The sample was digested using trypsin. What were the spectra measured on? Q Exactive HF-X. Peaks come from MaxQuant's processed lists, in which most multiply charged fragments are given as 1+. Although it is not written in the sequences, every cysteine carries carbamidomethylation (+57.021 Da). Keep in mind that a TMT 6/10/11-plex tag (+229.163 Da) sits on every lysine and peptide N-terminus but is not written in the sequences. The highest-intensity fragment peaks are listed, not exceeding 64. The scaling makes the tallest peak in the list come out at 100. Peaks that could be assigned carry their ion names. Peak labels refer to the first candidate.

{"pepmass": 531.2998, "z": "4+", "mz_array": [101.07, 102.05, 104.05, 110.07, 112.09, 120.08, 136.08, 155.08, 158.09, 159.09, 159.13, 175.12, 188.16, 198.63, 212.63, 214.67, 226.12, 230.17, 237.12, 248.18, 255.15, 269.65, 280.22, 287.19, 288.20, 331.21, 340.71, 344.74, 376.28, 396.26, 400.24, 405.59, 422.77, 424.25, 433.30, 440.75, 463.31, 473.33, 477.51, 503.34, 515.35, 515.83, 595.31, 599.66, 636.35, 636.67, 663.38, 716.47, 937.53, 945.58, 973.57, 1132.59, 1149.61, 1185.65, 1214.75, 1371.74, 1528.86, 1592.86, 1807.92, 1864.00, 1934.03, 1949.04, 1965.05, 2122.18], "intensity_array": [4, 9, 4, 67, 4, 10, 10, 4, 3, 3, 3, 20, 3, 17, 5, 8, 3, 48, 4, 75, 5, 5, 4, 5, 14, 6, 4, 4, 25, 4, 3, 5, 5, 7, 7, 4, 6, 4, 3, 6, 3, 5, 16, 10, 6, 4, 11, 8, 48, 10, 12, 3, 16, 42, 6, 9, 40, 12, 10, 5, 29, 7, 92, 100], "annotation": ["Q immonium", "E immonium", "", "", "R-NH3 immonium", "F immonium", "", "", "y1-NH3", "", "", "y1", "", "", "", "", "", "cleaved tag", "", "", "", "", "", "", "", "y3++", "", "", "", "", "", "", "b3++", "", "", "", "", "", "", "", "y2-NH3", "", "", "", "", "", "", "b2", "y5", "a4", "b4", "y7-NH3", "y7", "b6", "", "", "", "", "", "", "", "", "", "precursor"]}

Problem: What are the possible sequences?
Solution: KEQEPDFEEKR
Match probability: 99%

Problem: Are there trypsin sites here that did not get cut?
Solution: 2 missed: after K1 and K10.

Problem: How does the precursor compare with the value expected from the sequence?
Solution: The calculated m/z is 531.2991, so the error is +1.2 ppm.